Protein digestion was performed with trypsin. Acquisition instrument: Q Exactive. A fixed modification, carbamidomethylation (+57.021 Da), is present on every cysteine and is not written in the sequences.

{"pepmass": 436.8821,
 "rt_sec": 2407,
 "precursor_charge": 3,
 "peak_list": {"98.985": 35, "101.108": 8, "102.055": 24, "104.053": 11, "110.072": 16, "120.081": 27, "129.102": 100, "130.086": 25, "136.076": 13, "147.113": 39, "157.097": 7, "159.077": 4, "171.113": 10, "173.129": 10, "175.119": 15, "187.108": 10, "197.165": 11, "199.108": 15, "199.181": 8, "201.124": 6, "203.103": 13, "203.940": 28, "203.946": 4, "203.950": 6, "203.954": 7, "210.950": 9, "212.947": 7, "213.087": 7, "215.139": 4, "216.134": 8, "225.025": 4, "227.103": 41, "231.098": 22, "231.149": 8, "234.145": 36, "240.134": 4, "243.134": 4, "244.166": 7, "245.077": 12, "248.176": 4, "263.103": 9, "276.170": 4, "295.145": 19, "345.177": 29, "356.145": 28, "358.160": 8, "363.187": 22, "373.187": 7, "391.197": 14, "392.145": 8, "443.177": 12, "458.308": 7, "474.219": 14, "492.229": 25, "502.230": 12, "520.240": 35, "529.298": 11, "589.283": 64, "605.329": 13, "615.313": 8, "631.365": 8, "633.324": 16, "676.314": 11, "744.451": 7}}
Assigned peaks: 101.11 is a1, 102.06 is E immonium, 120.08 is F immonium, 129.10 is y1-H2O, 130.09 is y1-NH3, 147.11 is y1, 173.13 is LS-CO internal, 199.11 is PE-CO internal, 201.12 is LS internal, 215.14 is EL-CO internal, 216.13 is y2-H2O, 227.10 is PE internal, 234.15 is y2, 243.13 is EL internal, 245.08 is DE internal, 248.18 is a2, 263.10 is FD internal, 276.17 is b2, 295.15 is y5^2, 345.18 is y3-H2O, 356.15 is PEE internal, 358.16 is DEL internal, 363.19 is y3, 373.19 is b3-H2O, 391.20 is b3, 392.15 is FDE internal, 443.18 is SPEE internal, 474.22 is y4-H2O, 492.23 is y4, 502.23 is b4-H2O, 520.24 is b4, 589.28 is y5, 605.33 is a5, 615.31 is b5-H2O, 633.32 is b5, 676.31 is y6
Putative IDs:
1. KFDELSPEESK	very strong, 99%
Modifications: none
Elemental formula: C57H89N13O22
Calculated mass: 1307.6245 Da
Precursor mass error: -0.0 ppm
Bonds covered: 9 of 10
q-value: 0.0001
Stretches of unproven order: K1-F2